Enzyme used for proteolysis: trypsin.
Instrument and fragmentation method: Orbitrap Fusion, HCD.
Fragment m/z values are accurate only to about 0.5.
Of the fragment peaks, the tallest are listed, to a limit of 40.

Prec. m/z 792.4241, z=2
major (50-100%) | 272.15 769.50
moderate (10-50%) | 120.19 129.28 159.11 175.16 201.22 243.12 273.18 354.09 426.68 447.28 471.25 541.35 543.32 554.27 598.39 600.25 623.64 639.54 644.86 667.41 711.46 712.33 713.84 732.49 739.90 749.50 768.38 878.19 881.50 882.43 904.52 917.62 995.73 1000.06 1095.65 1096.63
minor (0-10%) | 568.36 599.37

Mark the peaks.
y1 (175.16) | y2 (272.15) | y5 (541.35) | y6 (598.39) | y7 (711.46) | y8 (768.38) | y9 (881.50) | y11 (1095.65) | b2 (159.11) | b6-H2O (471.25) | y6+i (599.37) | y9+i (882.43)

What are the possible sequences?
SASGSVTIIGLGPGDPR
Probability correct: 99%

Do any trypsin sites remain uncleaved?
Zero missed sites.

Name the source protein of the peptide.
Precorrin-3B C(17)-methyltransferase (cobJ, A0AAX3WNA9), residues 2 to 18.

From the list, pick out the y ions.
y1, y2, y5, y6, y7, y8, y9 and y11.

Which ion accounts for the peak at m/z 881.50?
At m/z 881.50: y9, corresponding to the last 9 residues (IGLGPGDPR), charge 1+.